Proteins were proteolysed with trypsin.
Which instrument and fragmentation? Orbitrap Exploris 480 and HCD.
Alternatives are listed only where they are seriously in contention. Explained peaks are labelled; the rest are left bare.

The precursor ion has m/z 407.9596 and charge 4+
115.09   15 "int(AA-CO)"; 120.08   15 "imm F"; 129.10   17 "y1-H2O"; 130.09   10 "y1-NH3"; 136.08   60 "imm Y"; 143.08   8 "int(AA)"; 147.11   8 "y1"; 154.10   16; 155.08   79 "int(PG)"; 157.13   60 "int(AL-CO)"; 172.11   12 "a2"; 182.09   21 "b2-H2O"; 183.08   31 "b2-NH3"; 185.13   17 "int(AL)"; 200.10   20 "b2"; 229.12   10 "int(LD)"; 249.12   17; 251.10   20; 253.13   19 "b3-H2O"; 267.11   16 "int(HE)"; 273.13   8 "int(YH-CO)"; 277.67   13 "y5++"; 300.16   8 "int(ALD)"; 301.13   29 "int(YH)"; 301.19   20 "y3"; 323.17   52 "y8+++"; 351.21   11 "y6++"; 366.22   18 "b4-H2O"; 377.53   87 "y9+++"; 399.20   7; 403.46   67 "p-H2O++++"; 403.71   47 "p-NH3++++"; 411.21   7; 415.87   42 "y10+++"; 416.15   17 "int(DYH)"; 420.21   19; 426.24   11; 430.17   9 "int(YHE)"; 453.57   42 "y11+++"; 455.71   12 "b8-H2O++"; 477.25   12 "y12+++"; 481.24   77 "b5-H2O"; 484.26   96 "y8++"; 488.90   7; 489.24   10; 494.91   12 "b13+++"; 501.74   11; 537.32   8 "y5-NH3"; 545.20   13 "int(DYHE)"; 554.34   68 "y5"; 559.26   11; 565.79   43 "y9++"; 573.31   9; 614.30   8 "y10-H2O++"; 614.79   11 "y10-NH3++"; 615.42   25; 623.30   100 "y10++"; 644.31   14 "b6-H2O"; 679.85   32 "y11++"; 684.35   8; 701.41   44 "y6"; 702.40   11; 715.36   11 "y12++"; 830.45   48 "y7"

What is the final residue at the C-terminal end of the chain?
Lysine (K).

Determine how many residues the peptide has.
It has 14 residues.

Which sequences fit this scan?
QAALDYHEFPRPGK 99%

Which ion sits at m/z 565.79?
The ion observed at m/z 565.79 is y9++. It represents the last 9 residues (YHEFPRPGK), charge 2+.

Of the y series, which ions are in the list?
y1, y3, y5, y6, y7, y8, y9, y10, y11 and y12.